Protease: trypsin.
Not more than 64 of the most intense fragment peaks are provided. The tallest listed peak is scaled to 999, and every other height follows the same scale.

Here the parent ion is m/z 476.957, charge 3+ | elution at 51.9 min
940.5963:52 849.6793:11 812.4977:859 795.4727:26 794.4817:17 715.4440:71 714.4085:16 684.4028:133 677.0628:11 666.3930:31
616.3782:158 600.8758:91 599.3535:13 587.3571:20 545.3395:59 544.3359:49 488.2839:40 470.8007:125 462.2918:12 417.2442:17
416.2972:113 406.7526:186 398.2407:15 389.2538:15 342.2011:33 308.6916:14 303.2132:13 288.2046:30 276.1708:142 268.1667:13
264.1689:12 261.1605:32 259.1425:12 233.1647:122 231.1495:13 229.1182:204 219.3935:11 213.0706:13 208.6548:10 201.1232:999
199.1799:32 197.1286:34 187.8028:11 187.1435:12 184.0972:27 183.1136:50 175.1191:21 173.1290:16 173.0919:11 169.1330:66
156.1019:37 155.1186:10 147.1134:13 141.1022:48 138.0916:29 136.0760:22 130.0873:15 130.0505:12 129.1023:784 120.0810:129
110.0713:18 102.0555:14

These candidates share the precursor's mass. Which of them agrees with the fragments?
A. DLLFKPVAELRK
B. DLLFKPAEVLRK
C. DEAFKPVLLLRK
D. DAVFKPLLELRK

Result: A, DLLFKPVAELRK.

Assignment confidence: 99%
Assignments:
102.0555 → immonium E
120.0810 → immonium F
129.1023 → y1-H2O
130.0873 → y1-NH3
147.1134 → y1
169.1330 → internal-PV-CO
197.1286 → internal-PV
201.1232 → a2
208.6548 → y3 2+
229.1182 → b2
233.1647 → internal-LF-CO
261.1605 → internal-LF
264.1689 → y4-H2O 2+
268.1667 → internal-PVA
276.1708 → internal-FK
303.2132 → y2
308.6916 → y5 2+
342.2011 → b3
389.2538 → internal-LFK
398.2407 → b7-H2O 2+
406.7526 → y7 2+
416.2972 → y3
462.2918 → y8-NH3 2+
470.8007 → y8 2+
544.3359 → y9 2+
545.3395 → y4
599.3535 → b5-H2O
600.8758 → y10 2+
616.3782 → y5
666.3930 → internal-PVAELR
715.4440 → y6
794.4817 → y7-H2O
795.4727 → b7-H2O
812.4977 → y7
940.5963 → y8